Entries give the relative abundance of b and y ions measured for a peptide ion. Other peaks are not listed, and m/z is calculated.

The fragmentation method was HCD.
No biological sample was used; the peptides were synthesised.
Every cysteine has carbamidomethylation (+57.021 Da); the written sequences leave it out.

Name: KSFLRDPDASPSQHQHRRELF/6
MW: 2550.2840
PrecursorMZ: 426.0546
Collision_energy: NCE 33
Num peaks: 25
166.086 10 y1
216.134 4 b2
316.698 6 b5^2
329.182 2 y7^3
360.711 2 y5^2
363.203 6 b3
374.211 50 b6^2
374.869 3 y8^3
422.737 16 b7^2
429.241 8 y6^2
446.566 13 y10^3
478.916 98 y11^3
480.251 53 b8^2
493.270 17 y7^2
507.927 8 y12^3
515.769 27 b9^2
561.799 31 y8^2
564.314 4 y4
625.829 24 y9^2
632.388 1 b5
669.345 100 y10^2
717.871 13 y11^2
747.415 4 b6
761.387 1 y12^2
959.495 2 b8

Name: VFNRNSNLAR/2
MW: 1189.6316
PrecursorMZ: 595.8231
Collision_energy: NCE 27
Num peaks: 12
175.119 100 y1
246.156 10 y2
247.144 7 b2
472.755 10 y8^2
473.249 17 b8^2
508.767 7 b9^2
517.288 12 b4
560.315 20 y5
674.358 32 y6
832.406 12 b7
945.490 24 b8
1016.527 83 b9

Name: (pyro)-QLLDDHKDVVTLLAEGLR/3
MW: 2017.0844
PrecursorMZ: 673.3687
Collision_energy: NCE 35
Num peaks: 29
175.119 18 y1
225.123 2 b2
288.203 2 y2
329.698 2 y6^2
338.207 6 b3
345.224 27 y3
386.240 2 y7^2
417.211 7 b7^2
453.234 3 b4
474.267 31 y4
474.725 18 b8^2
524.259 17 b9^2
545.304 100 y5
568.261 1 b5
573.793 6 b10^2
624.317 6 b11^2
658.388 84 y6
680.859 5 b12^2
705.320 6 b6
771.472 32 y7
833.415 5 b7
872.520 43 y8
948.442 13 b8
971.588 6 y9
1047.510 12 b9
1146.579 7 b10
1185.684 2 y11
1247.627 3 b11
1360.711 2 b12

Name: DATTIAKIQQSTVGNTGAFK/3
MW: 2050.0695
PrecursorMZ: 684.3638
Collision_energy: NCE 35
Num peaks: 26
147.113 100 y1
183.113 10 y3^2
187.071 57 b2
288.119 24 b3
294.181 29 y2
365.218 8 y3
389.167 4 b4
422.240 18 y4
502.251 4 b5
523.287 16 y5
555.283 8 y11^2
573.288 4 b6
637.330 12 y6
675.854 10 y13^2
694.352 78 y7
739.902 12 y14^2
775.420 31 y15^2
793.420 33 y8
814.467 10 b8
831.962 16 y16^2
882.486 10 y17^2
894.468 24 y9
981.500 25 y10
1109.559 12 y11
1237.617 8 y12
1350.701 4 y13

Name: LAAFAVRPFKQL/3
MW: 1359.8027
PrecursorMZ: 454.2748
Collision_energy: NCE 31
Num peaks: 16
132.102 34 y1
185.128 100 b2
256.166 12 b3
260.160 26 y2
388.255 10 y3
444.277 5 y7^2
479.795 29 y8^2
553.329 39 y9^2
588.848 77 y10^2
615.361 5 b11^2
624.367 68 y11^2
632.377 15 y5
788.478 19 y6
887.546 21 y7
958.583 44 y8
1105.652 13 y9

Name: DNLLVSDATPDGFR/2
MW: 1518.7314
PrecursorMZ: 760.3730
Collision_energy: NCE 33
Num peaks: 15
175.119 12 y1
230.077 100 b2
343.161 84 b3
379.209 45 y3
456.245 21 b4
494.236 1 y4
555.314 3 b5
591.289 19 y5
692.336 11 y6
763.373 25 y7
878.400 13 y8
965.432 64 y9
1064.501 49 y10
1177.585 16 y11
1290.669 1 y12

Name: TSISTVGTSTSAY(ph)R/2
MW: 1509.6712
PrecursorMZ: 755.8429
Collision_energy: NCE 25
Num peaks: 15
189.087 7 b2
302.171 4 b3
389.203 8 b4
418.149 3 y2
489.186 2 y3
490.251 3 b5
576.218 7 y4
661.803 3 y12^2
677.265 8 y5
764.297 18 y6
865.345 21 y7
922.367 100 y8
1021.435 27 y9
1122.483 11 y10
1209.515 32 y11

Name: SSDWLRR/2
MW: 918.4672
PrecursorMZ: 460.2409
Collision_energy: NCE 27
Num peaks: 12
175.071 8 b2
175.119 23 y1
290.098 4 b3
315.695 100 y4^2
331.220 3 y2
373.209 12 y5^2
416.725 5 y6^2
444.304 3 y3
476.178 2 b4
589.262 2 b5
630.383 2 y4
745.363 15 b6

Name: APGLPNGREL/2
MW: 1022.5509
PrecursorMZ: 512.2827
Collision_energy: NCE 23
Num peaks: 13
132.102 2 y1
169.097 4 b2
226.119 8 b3
339.203 38 b4
343.185 8 y6^2
399.727 1 y7^2
446.735 2 b9^2
474.267 1 y4
476.764 35 y9^2
588.310 2 y5
685.363 100 y6
798.447 2 y7
855.468 13 y8

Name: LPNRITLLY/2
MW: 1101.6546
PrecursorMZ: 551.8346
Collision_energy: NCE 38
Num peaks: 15
182.081 53 y1
211.144 2 b2
241.148 2 b4^2
295.165 23 y2
297.690 2 b5^2
348.214 20 b6^2
404.756 4 b7^2
481.288 18 b4
594.372 6 b5
695.420 79 b6
778.482 2 y6
808.504 100 b7
892.525 13 y7
921.588 21 b8
989.578 28 y8